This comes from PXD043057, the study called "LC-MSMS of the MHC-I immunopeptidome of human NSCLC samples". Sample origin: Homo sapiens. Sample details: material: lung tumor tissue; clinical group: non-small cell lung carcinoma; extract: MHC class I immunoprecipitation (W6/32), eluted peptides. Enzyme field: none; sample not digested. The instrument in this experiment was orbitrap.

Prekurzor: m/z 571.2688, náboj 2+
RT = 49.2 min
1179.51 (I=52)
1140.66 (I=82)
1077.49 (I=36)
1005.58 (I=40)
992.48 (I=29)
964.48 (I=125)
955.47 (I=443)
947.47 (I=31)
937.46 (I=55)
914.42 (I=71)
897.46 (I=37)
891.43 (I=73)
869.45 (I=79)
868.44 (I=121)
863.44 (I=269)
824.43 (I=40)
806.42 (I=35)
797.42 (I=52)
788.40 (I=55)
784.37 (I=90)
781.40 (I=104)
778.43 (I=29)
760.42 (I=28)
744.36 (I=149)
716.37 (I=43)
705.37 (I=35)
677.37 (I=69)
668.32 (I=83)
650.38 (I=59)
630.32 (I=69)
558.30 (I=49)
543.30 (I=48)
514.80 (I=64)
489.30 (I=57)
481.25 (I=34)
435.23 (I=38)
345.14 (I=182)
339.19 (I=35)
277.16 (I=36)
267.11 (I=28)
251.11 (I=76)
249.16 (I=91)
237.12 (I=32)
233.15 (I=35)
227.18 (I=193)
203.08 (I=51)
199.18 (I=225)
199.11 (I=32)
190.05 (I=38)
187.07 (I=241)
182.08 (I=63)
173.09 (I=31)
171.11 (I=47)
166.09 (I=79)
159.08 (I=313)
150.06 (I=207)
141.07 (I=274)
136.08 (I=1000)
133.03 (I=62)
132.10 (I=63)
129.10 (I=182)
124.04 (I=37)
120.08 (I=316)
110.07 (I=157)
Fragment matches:
y8: 955.47
immonium F: 120.08
a2: 159.08
a8: 863.44
b2: 187.07
y1: 150.06
b7: 744.36
a9: 964.48
y7: 868.44
y6: 781.40
y5: 668.32
y2: 251.11
b8: 891.43
b6: 630.32
y8-H2O: 937.46
a7: 716.37
b9: 992.48
Call: GESSLRNFTM (99%)
Elemental formula: C47H76N14O17S
Monoisotopic mass: 1140.5234 Da
Explained intensity: 39%
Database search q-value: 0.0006
Measured neutral mass: 1140.523 Da
Order not shown by the fragments: G1-E2